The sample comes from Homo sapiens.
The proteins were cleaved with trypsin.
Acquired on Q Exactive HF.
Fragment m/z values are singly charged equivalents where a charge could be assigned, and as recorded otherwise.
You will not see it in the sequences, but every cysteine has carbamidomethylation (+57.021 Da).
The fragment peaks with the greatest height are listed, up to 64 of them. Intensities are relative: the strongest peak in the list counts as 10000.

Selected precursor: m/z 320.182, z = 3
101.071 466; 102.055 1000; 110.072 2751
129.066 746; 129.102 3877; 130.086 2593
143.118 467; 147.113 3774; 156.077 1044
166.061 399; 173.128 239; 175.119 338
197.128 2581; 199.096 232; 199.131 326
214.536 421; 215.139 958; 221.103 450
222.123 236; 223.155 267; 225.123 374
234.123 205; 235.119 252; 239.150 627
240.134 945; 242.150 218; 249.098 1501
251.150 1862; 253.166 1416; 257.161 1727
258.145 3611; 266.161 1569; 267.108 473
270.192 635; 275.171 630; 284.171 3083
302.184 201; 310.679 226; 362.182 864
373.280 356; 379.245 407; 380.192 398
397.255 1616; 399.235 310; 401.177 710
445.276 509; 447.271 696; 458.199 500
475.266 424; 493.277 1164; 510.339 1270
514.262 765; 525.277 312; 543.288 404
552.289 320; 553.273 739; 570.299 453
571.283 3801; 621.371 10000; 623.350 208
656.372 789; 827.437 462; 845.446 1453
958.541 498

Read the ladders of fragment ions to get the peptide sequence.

Converting the precursor at m/z 320.182 (3+) to neutral mass gives 957.524 Da.

The y ions, taken from the C-terminus, build up from water plus a proton (19.018):
y1 147.113: +128.095 = K
y2 275.171: +128.058 = Q
y4 445.276: +170.105 = maybe A + V, or G + L/I; order not shown
y 845.446: +400.170 = unidentified residues
How far from the last y ion to MH+? 113.09 = L/I

b-ion series, N-terminus onward, starting at 1.007 (a proton):
b2 270.192: +269.185 = maybe L/I + R; order not shown
b3 399.235: +129.043 = E
b4 514.262: +115.027 = D
b5 571.283: +57.021 = G
From: last b ion; to: whole peptide (MH+ - H2O); difference: 369.24 = unidentified residues

Across the two ladders, b 270.192 to the complement of y 845.446: 156.10 = R
Across the two ladders, b 571.283 to the complement of y 275.171: 113.08 = L/I

Sequence matched: LREDGIQK (theoretical mass 957.524 Da). Caveat: nothing in these steps tells L from I.

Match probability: 0.99
Assigned peaks: 101.071 -> imm. Q, 102.055 -> imm. E, 129.102 -> y1-18, 130.086 -> y1-17, 147.113 -> y1, 253.166 -> b2-17, 257.161 -> y2-18, 258.145 -> y2-17, 270.192 -> b2, 275.171 -> y2, 399.235 -> b3, 401.177 -> internal RED, 445.276 -> y4, 458.199 -> internal REDG, 514.262 -> b4, 543.288 -> a5, 553.273 -> b5-18, 571.283 -> b5, 827.437 -> y7-18, 845.446 -> y7